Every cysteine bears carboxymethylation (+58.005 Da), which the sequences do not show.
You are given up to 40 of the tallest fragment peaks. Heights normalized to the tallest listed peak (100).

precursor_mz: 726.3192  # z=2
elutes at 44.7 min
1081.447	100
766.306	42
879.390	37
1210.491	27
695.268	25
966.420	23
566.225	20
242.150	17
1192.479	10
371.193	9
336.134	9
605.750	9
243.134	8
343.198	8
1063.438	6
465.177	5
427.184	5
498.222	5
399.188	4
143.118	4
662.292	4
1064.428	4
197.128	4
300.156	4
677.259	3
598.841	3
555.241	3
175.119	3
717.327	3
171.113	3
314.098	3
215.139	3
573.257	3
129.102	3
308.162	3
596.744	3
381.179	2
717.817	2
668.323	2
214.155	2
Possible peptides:
* AGLES[Formyl]SLAETECR (highly likely, 90%)
Molecular formula: C57H94N16O26S
Error: -0.5 ppm
Intensity explained: 92%
Observed mass: 1450.624 Da
Order taken from the database: A1-G2
Assignments:
1081.447	100 (y9)
766.306	42 (y6)
879.390	37 (y7)
1210.491	27 (y10)
695.268	25 (y5)
966.420	23 (y8)
566.225	20 (y4)
242.150	17 (b3)
1192.479	10 (y10-H2O)
371.193	9 (b4)
336.134	9 (y2)
605.750	9 (y10²⁺)
243.134	8 (internal LE)
343.198	8 (a4)
1063.438	6 (y9-H2O)
465.177	5 (y3)
427.184	5 (?)
498.222	5 (?)
399.188	4 (?)
143.118	4 (internal GL-CO)
662.292	4 (y11²⁺)
1064.428	4 (y9-NH3)
197.128	4 (?)
300.156	4 (internal GLE)
677.259	3 (y5-H2O)
598.841	3 (?)
555.241	3 (b6-H2O)
175.119	3 (y1)
717.327	3 (?)
171.113	3 (internal GL)
314.098	3 (?)
215.139	3 (internal LE-CO)
573.257	3 (b6)
129.102	3 (?)
308.162	3 (?)
596.744	3 (y10-H2O²⁺)
381.179	2 (?)
717.817	2 (?)
668.323	2 (b7-H2O)
214.155	2 (a3)

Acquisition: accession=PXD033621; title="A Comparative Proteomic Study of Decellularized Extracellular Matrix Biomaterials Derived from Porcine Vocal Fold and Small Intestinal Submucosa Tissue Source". Derived from Sus scrofa. Recorded for this sample: material: vocal fold; treatment: native (not decellularized). Digestion was done with trypsin. These spectra were measured on Orbitrap Fusion.